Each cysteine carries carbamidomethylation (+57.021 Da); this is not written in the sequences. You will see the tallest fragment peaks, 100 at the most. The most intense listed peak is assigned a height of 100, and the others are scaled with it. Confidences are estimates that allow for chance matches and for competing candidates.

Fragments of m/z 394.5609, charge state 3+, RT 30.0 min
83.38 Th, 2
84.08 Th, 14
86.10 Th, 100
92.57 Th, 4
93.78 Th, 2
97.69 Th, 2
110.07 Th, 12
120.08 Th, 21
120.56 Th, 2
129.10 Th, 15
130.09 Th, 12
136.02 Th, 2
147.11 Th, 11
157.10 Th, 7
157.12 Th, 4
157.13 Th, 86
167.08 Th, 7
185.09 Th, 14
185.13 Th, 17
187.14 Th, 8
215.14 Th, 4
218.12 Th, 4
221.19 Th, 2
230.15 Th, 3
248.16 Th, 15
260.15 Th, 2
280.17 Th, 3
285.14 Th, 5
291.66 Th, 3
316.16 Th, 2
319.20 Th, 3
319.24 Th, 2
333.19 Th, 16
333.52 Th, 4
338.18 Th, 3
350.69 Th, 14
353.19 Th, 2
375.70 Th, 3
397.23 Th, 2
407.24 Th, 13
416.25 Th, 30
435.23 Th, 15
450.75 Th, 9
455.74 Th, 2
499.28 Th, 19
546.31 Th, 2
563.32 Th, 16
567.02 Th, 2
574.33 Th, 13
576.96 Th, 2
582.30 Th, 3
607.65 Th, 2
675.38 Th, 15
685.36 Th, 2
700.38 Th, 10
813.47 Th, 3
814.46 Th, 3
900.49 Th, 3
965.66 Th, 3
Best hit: AIPSLHFPATK [0.99]
Modifications: none
Theoretical neutral mass: 1180.6604 Da
Error: +0.4 ppm
Intensity explained: 80%
Bonds covered: 9 of 10
Source protein: APOBEC1 complementation factor (A1CF, Q9NQ94)
Protein positions: 355-365
Organism: Homo sapiens
Order not fixed by the main ion series: A1-I2
Peaks accounted for:
| m/z | ion |
|---|---|
| 147.11 | y1+ |
| 248.16 | y2+ |
| 319.20 | y3+ |
| 416.25 | y4+ |
| 563.32 | y5+ |
| 700.38 | y6+ |
| 350.69 | y6++ |
| 813.47 | y7+ |
| 407.24 | y7++ |
| 900.49 | y8+ |
| 450.75 | y8++ |
| 499.28 | y9++ |
| 185.13 | b2+ |
| 129.10 | y1-H2O+ |
| 130.09 | y1-NH3+ |
| 230.15 | y2-H2O+ |
| 157.13 | a2+ |
| 157.10 | PS-CO internal |
| 167.08 | PS-H2O internal |
| 185.09 | PS internal |
| 285.14 | HF internal |
| 316.16 | FPA internal |
| 338.18 | SLH internal |
| 435.23 | PSLH internal |
| 84.08 | imm K-NH3 |
| 86.10 | imm L/I |
| 110.07 | imm H |
| 120.08 | imm F |

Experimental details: The sample derives from Homo sapiens. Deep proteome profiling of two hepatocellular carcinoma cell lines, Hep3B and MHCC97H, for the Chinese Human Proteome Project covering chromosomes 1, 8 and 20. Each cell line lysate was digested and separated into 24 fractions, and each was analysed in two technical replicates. Recorded for this sample: run type: fraction series; strain: Hep3B; material: cells; health: hepatocellular carcinoma; method: Q Exactive, data-dependent LC-MS/MS; fraction: fraction 14. Fragmentation method: HCD.